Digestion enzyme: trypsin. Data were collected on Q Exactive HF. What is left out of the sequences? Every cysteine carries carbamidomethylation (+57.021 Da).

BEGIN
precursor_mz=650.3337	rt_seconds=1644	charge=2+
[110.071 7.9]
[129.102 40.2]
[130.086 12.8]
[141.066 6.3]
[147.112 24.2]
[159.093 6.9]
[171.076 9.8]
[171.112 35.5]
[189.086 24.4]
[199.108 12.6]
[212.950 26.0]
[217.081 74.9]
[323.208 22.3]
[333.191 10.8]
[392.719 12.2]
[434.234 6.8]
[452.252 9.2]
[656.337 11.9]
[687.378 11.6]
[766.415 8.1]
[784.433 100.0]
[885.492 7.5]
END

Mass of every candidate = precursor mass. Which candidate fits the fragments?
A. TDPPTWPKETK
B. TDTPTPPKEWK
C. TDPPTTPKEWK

(B)
b and y ions matched in the spectrum: 2 for A, 6 for B and 4 for C.

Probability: 99%
Assignments: 129.102 (y1-H2O); 130.086 (y1-NH3); 147.112 (y1); 159.093 (immonium W); 171.112 (int TP-CO); 189.086 (a2); 199.108 (int TP); 217.081 (b2); 323.208 (int PPK); 333.191 (y2); 392.719 (y6++); 434.234 (y7-H2O++); 452.252 (int PPKE); 687.378 (y5); 766.415 (y6-H2O); 784.433 (y6)